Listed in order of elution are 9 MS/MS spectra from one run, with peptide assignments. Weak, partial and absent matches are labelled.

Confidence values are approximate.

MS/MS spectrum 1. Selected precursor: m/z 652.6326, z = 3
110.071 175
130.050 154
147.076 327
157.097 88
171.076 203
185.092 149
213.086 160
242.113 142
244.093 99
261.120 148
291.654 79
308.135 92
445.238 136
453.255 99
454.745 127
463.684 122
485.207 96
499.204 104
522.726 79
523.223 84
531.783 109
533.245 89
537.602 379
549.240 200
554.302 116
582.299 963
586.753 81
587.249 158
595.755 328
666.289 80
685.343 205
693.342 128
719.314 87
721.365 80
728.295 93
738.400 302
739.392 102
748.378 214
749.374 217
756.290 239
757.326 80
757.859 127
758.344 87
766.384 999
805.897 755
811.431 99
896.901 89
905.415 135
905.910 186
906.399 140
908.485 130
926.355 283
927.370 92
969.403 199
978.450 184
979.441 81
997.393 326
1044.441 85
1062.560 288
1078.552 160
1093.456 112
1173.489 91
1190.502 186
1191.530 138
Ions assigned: 147.076 y1+ +Q | 261.120 y2+ +N | 719.314 y6+ | 1093.456 y10+ | 1190.502 y11+ +P | 595.755 y11++ | 549.240 y16+++ | 453.255 b5+ | 582.299 b6+ +E | 291.654 b6++ | 766.384 b8+ +PS | 978.450 b10+ +PD | 905.415 b18++ | 130.050 y1-NH3+ | 244.093 y2-NH3+ | 1173.489 y11-NH3+ | 586.753 y11-H2O++ | 587.249 y11-NH3++ | 748.378 b8-H2O+ | 757.859 b16-H2O++ | 758.344 b16-NH3++ | 896.901 b18-NH3++ | 554.302 a6+ | 157.097 int PS-CO | 185.092 int PS | 213.086 int PD | 110.071 imm. H | 905.910 b18++ 13C
Top candidate: RPGAAEPSPDGTTGHTYNQ
Reliability: probable
Protein match: Fibronectin (Fn1, P04937)
Organism: Rattus norvegicus
Termini: one end was not made by the enzyme
Order not shown by the fragments: R1-G3, P7-S8, G11-T13, G14-Y17

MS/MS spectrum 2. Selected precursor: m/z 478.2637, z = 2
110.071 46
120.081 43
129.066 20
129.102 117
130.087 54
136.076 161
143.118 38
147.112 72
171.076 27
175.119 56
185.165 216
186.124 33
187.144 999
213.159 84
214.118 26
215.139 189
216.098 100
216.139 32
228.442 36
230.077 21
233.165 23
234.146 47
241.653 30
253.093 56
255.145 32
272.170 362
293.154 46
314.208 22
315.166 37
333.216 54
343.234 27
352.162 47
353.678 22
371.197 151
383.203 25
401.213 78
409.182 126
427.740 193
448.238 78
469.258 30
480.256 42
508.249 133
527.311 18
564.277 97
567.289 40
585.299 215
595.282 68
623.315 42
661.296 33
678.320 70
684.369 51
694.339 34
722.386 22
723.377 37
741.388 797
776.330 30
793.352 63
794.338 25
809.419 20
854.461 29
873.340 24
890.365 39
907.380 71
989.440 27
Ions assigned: 147.112 y1+ +K | 234.146 y2+ +S | 333.216 y3+ +V | 448.238 y4+ +D | 585.299 y5+ +H | 293.154 y5++ | 684.369 y6+ +V | 741.388 y7+ +G | 371.197 y7++ | 854.461 y8+ +L | 427.740 y8++ | 215.139 b2+ +TL | 623.315 b6+ | 722.386 b7+ +V | 809.419 b8+ +S | 129.102 y1-H2O+ | 130.087 y1-NH3+ | 567.289 y5-H2O+ | 723.377 y7-H2O+ | 187.144 a2+ | 469.258 precursor-H2O++ | 253.093 int HD | 352.162 int VHD | 409.182 int GVHD | 110.071 imm. H
Top candidate: TLGVHDVSK
Reliability: secure
Protein match: Mast cell protease 1 (Mcpt1, P09650)
Organism: Rattus norvegicus
Termini: one end was not made by the enzyme
Order not shown by the fragments: none

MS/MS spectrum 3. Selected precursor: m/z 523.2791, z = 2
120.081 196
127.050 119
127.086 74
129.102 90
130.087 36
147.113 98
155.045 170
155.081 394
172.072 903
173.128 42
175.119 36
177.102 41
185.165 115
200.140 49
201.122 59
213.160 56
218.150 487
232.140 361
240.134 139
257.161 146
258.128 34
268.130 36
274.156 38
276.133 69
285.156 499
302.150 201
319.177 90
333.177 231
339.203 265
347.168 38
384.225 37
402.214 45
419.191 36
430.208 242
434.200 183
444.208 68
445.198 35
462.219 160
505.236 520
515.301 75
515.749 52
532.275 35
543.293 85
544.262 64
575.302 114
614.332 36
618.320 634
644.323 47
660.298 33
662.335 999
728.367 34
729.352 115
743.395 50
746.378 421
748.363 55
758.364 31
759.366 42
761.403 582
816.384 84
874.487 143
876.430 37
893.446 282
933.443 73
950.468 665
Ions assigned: 147.113 y1+ +K | 218.150 y2+ +A | 333.177 y3+ +N[+0.9840] | 462.219 y4+ +E | 575.302 y5+ +I | 662.335 y6+ +S | 761.403 y7+ +V | 874.487 y8+ +L | 172.072 b2+ +GN | 285.156 b3+ +L | 384.225 b4+ +V | 129.102 y1-H2O+ | 130.087 y1-NH3+ | 200.140 y2-H2O+ | 201.122 y2-NH3+ | 444.208 y4-H2O+ | 644.323 y6-H2O+ | 743.395 y7-H2O+ | 155.045 b2-NH3+ | 268.130 b3-NH3+ | 257.161 a3+ | 185.165 int LV-CO | 213.160 int LV
Top candidate: GNLVSIEN[+0.9840]AK
Reliability: secure
Protein match: Macrophage mannose receptor 1 (Mrc1, D3ZD31)
Organism: Rattus norvegicus
Order not shown by the fragments: G1-N2

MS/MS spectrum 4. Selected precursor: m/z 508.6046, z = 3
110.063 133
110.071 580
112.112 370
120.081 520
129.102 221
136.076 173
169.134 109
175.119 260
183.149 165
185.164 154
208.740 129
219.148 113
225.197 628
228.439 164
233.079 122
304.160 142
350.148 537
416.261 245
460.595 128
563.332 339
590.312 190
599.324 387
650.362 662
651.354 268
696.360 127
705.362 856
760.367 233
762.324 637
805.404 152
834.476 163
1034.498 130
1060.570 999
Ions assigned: 175.119 y1+ +R | 416.261 y3+ +QI | 563.332 y4+ +F | 650.362 y5+ +S | 834.476 y7+ +AL | 1060.570 y9+ +PE | 599.324 y10++ +H | 705.362 y12++ +PD | 760.367 b7+ | 590.312 y10-H2O++ | 696.360 y12-H2O++ | 183.149 a2+ | 350.148 int PDH | 110.071 imm. H | 120.081 imm. F
Top candidate: IPDHPEALSFQIR picked at isotope +1
Reliability: secure
Order not shown by the fragments: P2-D3, P5-E6, Q11-I12

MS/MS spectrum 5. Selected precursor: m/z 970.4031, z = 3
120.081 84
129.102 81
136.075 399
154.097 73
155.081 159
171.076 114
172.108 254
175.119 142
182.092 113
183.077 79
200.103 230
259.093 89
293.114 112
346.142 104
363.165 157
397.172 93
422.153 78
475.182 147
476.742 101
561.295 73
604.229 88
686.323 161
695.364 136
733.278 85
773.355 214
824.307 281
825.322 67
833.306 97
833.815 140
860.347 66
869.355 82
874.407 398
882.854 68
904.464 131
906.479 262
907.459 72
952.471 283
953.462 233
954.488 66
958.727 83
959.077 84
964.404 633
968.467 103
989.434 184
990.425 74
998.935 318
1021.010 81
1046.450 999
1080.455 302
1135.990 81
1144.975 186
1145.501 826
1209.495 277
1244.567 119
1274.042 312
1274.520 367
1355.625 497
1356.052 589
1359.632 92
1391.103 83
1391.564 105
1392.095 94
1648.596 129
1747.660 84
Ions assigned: 175.119 y1+ +R | 686.323 y5+ | 773.355 y6+ +S | 874.407 y7+ +T | 989.434 y8+ +D | 1046.450 y9+ +G | 1145.501 y10+ +V | 1244.567 y11+ +V | 1359.632 y12+ +D | 998.935 y18++ | 1080.455 y19++ +Y | 1144.975 y20++ +E | 1209.495 y21++ +E | 1274.042 y22++ +E | 200.103 b2+ +QA | 363.165 b3+ +Y | 990.425 y18-NH3++ | 1135.990 y20-H2O++ | 182.092 b2-H2O+ | 183.077 b2-NH3+ | 346.142 b3-NH3+ | 475.182 b4-NH3+ | 604.229 b5-NH3+ | 733.278 b6-NH3+ | 1648.596 b14-NH3+ | 1747.660 b15-NH3+ | 172.108 a2+ | 964.404 precursor-H2O+++ | 259.093 int EE | 293.114 int YE | 422.153 int YEE | 136.075 imm. Y
Top candidate: QAYEEEYGSNLEDDVVGDTSGYYQR + a sodium ion in place of a proton (+21.982 Da) (site open)
Reliability: probable
Protein match: Annexin A5 (Anxa5, P14668)
Organism: Rattus norvegicus

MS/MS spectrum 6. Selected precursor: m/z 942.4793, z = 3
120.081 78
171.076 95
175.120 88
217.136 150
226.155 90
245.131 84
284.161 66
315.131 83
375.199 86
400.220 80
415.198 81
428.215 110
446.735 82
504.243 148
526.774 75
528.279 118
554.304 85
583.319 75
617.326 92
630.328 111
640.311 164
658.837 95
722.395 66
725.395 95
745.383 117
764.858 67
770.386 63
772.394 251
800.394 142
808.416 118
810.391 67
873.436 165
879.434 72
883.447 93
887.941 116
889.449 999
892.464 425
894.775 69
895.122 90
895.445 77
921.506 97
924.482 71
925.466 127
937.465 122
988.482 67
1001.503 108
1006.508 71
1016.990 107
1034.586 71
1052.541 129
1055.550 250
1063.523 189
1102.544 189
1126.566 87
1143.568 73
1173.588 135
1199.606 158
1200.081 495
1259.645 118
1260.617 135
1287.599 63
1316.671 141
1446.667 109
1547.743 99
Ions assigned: 175.120 y1+ +R | 375.199 y3+ +AE | 504.243 y4+ +E | 617.326 y5+ +I | 745.383 y6+ +Q | 873.436 y7+ +Q | 1001.503 y8+ +Q | 1102.544 y9+ +T | 1173.588 y10+ +A | 1260.617 y11+ +S | 1446.667 y13+ +GE | 1547.743 y14+ +T | 245.131 b2+ +MI | 1052.541 b9+ | 526.774 b9++ | 583.319 b10++ +L | 428.215 y7-H2O++ | 217.136 a2+
Top candidate: MIPKPEEINLLTGESATQQQIEAER
Reliability: secure
Protein match: Lipid scramblase CLPTM1L (Clptm1l, A6JUX5)
Organism: Rattus norvegicus
Termini: one end was not made by the enzyme
Order not shown by the fragments: M1-I2, P3-N9, G13-E14, A23-E24

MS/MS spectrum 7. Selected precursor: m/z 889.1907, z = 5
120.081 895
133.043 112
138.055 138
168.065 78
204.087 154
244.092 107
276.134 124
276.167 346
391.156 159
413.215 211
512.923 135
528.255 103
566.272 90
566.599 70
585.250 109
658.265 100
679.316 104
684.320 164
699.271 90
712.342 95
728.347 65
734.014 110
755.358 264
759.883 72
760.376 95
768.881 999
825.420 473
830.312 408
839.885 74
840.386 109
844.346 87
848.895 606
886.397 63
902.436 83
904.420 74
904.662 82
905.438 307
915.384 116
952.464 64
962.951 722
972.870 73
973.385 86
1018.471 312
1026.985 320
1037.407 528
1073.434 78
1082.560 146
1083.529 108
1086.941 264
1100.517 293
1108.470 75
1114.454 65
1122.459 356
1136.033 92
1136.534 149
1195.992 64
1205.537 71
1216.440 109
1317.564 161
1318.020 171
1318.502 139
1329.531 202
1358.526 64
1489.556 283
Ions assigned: nothing assigned
Top candidate: unidentified

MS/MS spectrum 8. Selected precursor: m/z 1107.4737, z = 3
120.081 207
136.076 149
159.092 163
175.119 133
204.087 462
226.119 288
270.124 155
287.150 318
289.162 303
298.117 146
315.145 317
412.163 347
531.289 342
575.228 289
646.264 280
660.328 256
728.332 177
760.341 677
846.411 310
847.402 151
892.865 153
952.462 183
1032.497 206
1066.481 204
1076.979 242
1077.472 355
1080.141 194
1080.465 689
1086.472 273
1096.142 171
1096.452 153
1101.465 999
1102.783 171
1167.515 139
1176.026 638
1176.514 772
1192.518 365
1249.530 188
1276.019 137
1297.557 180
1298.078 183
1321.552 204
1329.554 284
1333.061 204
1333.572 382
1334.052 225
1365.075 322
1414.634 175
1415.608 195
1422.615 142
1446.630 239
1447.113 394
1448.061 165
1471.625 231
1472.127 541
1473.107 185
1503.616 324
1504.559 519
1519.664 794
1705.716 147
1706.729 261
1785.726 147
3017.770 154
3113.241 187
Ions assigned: 175.119 y1+ +R | 289.162 y2+ +N | 531.289 y4+ +EI | 660.328 y5+ +E | 846.411 y6+ +W | 1032.497 y7+ +W | 1192.518 y8+ +C[+57.0215] | 1321.552 y9+ +E | 1422.615 y10+ +T | 1519.664 y11+ +P | 760.341 y11++ | 1076.979 y17++ | 1176.026 y19++ +PT | 1249.530 y20++ +M[+15.9949] | 1329.554 y21++ +C[+57.0215] | 1365.075 y22++ +A | 1446.630 y23++ +Y | 1503.616 y24++ +N | 315.145 b2+ +QW | 1167.515 y19-NH3++ | 1297.557 y21-CH4SO++ | 1471.625 y24-CH4SO++ | 298.117 b2-NH3+ | 412.163 b3-NH3+ | 575.228 b4-NH3+ | 646.264 b5-NH3+ | 287.150 a2+ | 1101.465 precursor-H2O+++ | 226.119 int PQ | 136.076 imm. Y | 159.092 imm. W | 1077.472 y17++ 13C | 1472.127 y24-CH4SO++ 13C
Top candidate: QWNYAC[+57.0215]M[+15.9949]PTPQSLGEPTEC[+57.0215]WWEEINR with a sodium ion in place of a proton (+21.982 Da); the site is not settled
Reliability: probable
Protein match: Dermatopontin (Predicted), isoform CRA_a (Dpt, A0A096MJF1)
Organism: Rattus norvegicus

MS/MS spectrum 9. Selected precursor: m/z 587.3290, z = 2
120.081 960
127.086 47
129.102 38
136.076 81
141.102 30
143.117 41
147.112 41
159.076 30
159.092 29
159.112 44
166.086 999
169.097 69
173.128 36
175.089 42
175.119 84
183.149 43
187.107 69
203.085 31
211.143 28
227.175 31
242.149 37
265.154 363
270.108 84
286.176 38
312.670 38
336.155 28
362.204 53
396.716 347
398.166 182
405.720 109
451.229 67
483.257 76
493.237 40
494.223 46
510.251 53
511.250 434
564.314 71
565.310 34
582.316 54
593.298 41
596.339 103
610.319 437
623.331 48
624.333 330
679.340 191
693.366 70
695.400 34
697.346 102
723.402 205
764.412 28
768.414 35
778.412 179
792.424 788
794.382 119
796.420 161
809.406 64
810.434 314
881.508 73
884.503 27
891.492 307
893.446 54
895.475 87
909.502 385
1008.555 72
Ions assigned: 166.086 y1+ +F | 265.154 y2+ +V | 211.143 b2+ +IP | 511.250 b5+ +GDQ | 624.333 b6+ +I | 723.402 b7+ +V | 810.434 b8+ +S | 909.502 b9+ +V | 493.237 b5-H2O+ | 494.223 b5-NH3+ | 792.424 b8-H2O+ | 891.492 b9-H2O+ | 183.149 a2+ | 483.257 a5+ | 596.339 a6+ | 881.508 a9+ | 159.112 int VS-CO | 169.097 int VS-H2O | 187.107 int VS | 242.149 int QI | 270.108 int PGD | 286.176 int VSV | 398.166 int PGDQ | 610.319 int PGDQIV | 120.081 imm. F
Top candidate: IPGDQIVSVVF
Reliability: secure
Protein match: Heparan sulfate proteoglycan 2 (Hspg2, F1LTJ5)
Organism: Rattus norvegicus
Termini: one end was not made by the enzyme
Order not shown by the fragments: I1-P2, G3-Q5

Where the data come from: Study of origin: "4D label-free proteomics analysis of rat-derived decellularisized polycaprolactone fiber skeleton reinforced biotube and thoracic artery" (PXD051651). The sample was sourced from Rattus norvegicus. The study profiles the proteins in two decellularized rat-derived scaffolds to judge their capacity to induce vascular regeneration as vascular grafts. It compares a decellularized polycaprolactone fiber skeleton reinforced biotube with decellularized thoracic artery using label-free proteomics. Sample conditions: material: decellularized polycaprolactone fiber reinforced biotube. Enzymatic digestion was performed using trypsin. Instrument: Orbitrap Fusion, HCD.